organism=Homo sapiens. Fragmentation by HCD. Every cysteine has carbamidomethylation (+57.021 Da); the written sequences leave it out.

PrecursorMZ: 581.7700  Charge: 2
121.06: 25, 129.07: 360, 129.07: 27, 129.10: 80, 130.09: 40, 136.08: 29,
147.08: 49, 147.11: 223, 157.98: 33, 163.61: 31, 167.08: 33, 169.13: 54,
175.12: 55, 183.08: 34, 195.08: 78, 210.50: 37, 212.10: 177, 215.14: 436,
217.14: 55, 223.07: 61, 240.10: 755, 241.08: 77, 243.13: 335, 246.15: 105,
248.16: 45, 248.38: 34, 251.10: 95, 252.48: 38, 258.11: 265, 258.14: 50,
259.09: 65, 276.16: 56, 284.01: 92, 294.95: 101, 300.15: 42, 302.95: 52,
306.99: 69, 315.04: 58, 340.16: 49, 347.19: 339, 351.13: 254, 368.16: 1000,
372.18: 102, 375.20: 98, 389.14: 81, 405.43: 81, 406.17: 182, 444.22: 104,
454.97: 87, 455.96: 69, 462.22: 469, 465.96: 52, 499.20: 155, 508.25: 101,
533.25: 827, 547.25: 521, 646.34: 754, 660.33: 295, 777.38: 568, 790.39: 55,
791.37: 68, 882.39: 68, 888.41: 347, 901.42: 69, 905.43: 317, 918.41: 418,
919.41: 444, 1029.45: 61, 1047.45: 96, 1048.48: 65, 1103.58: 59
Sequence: Q(+0.98)QQMLADAEK [90%] or QQ(+0.98)QMLADAEK [10%]
Same sequence; the site is what is uncertain.
Molecular formula: C47H79N13O19S
Theoretical neutral mass: 1161.5336 Da
Precursor mass error: -7.0 ppm
Observed mass: 1161.525 Da
Order not fixed by the main ion series: Q1-Q2
Annotated peaks for the leading candidate: 147.11 y1, 276.16 y2, 347.19 y3, 462.22 y4, 533.25 y5, 646.34 y6, 777.38 y7, 905.43 y8, 258.11 b2, 129.10 y1-H2O, 130.09 y1-NH3, 258.14 y2-H2O, 888.41 y8-NH3, 508.25 y9-H2O^2+, 240.10 b2-H2O, 241.08 b2-NH3, 368.16 b3-H2O, 499.20 b4-H2O, 300.15 int(LAD)